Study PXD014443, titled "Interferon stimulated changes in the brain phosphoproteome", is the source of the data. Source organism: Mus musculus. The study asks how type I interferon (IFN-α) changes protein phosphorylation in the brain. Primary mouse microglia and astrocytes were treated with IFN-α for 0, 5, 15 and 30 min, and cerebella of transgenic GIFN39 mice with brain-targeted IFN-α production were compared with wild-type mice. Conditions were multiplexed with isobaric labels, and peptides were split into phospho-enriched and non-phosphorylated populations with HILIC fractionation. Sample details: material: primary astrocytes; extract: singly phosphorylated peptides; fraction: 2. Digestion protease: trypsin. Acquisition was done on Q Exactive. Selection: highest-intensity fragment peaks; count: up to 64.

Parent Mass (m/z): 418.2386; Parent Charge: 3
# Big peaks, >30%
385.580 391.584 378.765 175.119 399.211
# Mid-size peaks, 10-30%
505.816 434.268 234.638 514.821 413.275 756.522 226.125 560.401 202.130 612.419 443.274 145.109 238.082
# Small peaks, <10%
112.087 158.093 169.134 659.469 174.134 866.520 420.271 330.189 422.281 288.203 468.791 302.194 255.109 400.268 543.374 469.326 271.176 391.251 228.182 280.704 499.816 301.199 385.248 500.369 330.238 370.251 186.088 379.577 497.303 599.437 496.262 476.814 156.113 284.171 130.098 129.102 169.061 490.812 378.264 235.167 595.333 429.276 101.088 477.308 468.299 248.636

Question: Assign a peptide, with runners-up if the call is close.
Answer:
* (+144.10)-GQS(+79.97)PVK(+144.10)IR (almost certain, 99%)

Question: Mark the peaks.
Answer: y1 (175.119); y2 (288.203); y3 (560.401); y3 2+ (280.704); y4 (659.469); y4 2+ (330.238); y5 (756.522); y5 2+ (378.765); b1 (202.130); b2 (330.189); y1-NH3 (158.093); y2-NH3 (271.176); y3-NH3 (543.374); y5-NH3 2+ (370.251); y6-H3PO4 2+ (413.275); y7-H3PO4 2+ (477.308); b3-H3PO4 (399.211); b4-H3PO4 (496.262); b5-H3PO4 (595.333); b6-H3PO4 2+ (434.268); b7-H3PO4 2+ (490.812); a1 (174.134); a2 (302.194); precursor-H3PO4 3+ (385.580); internal PVK(+144.10) (469.326); imm(R-NH3) (112.087); whole tag (145.109)

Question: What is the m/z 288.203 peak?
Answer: m/z: 288.203 | Ion: y2 | Description: the last 2 residues (IR), charge 1+

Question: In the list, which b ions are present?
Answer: b1 and b2.